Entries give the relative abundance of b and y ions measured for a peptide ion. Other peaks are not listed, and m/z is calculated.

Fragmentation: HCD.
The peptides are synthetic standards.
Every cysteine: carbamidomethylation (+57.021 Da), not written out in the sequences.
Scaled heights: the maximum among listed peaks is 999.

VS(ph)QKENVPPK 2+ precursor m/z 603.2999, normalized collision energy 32
147.113	80	y1
244.166	260	y2
341.218	999	y3
406.237	30	y7++
683.372	180	y6
811.467	130	y7

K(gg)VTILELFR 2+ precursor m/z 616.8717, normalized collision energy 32
175.119	40	y1
322.187	40	y2
342.214	110	b2
435.271	60	y3
443.261	70	b3
556.345	30	b4
564.314	90	y4
669.429	20	b5
677.398	210	y5
790.482	180	y6
891.530	999	y7
990.598	150	y8

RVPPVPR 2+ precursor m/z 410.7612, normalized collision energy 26
175.119	390	y1
225.645	50	b4++
256.177	280	b2
272.172	140	y2
283.176	470	y5++
353.230	20	b3
468.293	120	y4
549.351	889	b5
565.346	999	y5
646.404	220	b6
664.414	589	y6

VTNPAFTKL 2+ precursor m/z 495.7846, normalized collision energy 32
132.102	50	y1
201.123	330	b2
260.197	220	y2
315.166	40	b3
338.705	380	y6++
361.245	250	y3
395.727	50	y7++
412.219	10	b4
508.313	290	y4
579.350	170	y5
676.403	999	y6
790.446	370	y7
891.493	230	y8

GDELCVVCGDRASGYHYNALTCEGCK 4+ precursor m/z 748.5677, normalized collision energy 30
147.113	46	y1
173.056	476	b2
302.098	661	b3
307.143	46	y2
364.165	138	y3
415.182	123	b4
493.208	61	y4
575.213	31	b5
653.238	92	y5
674.281	31	b6
676.790	123	y11++
686.963	77	y18+++
740.307	261	y19+++
754.286	184	y6
773.330	492	y20+++
806.353	538	y21+++
820.346	92	b15++
830.348	31	y14++
859.696	999	y22+++
867.370	200	y7
897.391	261	y23+++
938.407	138	y8
940.405	92	y24+++
943.917	31	y16++
1029.941	31	y18++
1052.450	230	y9
1109.957	92	y19++
1159.491	77	y20++
1209.025	31	y21++
1215.513	169	y10

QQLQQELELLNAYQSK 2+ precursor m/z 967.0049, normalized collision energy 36
147.113	145	y1
234.145	579	y2
257.124	999	b2
362.203	460	y3
370.208	683	b3
498.267	145	b4
525.267	762	y4
596.304	670	y5
710.347	828	y6
755.368	39	b6
823.431	539	y7
936.515	394	y8
997.495	39	b8
1065.557	289	y9
1178.642	210	y10
1307.684	131	y11
1435.743	66	y12

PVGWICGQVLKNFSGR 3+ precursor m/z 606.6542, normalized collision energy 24
175.119	20	y1
197.128	210	b2
254.150	50	b3
354.693	10	y6++
440.229	60	b4
466.241	10	y4
553.313	60	b5
580.284	60	y5
633.325	140	y11++
689.867	200	y12++
708.379	40	y6
713.344	20	b6
782.906	80	y13++
811.417	999	y14++
821.463	20	y7
860.951	170	y15++
898.424	10	b8
997.492	10	b9
1110.576	10	b10

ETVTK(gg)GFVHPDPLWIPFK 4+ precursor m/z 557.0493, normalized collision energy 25
147.113	70	y1
196.121	60	y3++
231.098	40	b2
252.663	50	y4++
294.181	70	y2
330.166	20	b3
345.702	60	y5++
391.234	999	y3
431.214	20	b4
442.554	10	b11+++
450.771	50	y7++
504.318	250	y4
556.811	270	y9++
574.626	10	b14+++
598.995	100	y14+++
625.340	30	y10++
632.677	80	y15+++
663.328	140	b11++
665.700	70	y16+++
674.874	30	y11++
690.397	509	y5
699.382	30	y17+++
711.854	160	b12++
748.408	40	y12++
768.396	200	b13++
776.919	180	y13++
861.436	160	b14++
897.988	20	y14++
900.534	50	y7
1112.614	30	y9
1113.569	20	b9

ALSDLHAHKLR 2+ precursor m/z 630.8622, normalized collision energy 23
175.119	333	y1
185.128	166	b2
288.203	222	y2
381.230	166	y6++
387.187	222	b4
416.298	166	y3
437.772	888	y7++
495.286	166	y8++
500.271	111	b5
538.802	999	y9++
553.357	389	y4
595.344	111	y10++
624.394	555	y5
637.330	333	b6
708.367	278	b7
761.453	555	y6
845.426	111	b8
874.537	111	y7
973.521	111	b9
1076.596	222	y9
1086.605	111	b10

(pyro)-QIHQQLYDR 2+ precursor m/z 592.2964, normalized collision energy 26
175.119	859	y1
290.146	140	y2
362.182	709	b3
453.209	370	y3
480.238	999	y7++
490.241	350	b4
566.293	250	y4
618.299	310	b5
694.352	599	y5
731.383	210	b6
822.410	699	y6
894.447	80	b7
1009.474	350	b8

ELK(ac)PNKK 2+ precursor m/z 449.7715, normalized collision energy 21
147.113	480	y1
243.134	719	b2
328.708	280	y5++
376.719	30	b6++
413.239	360	b3
486.303	390	y4
656.409	999	y5
752.430	150	b6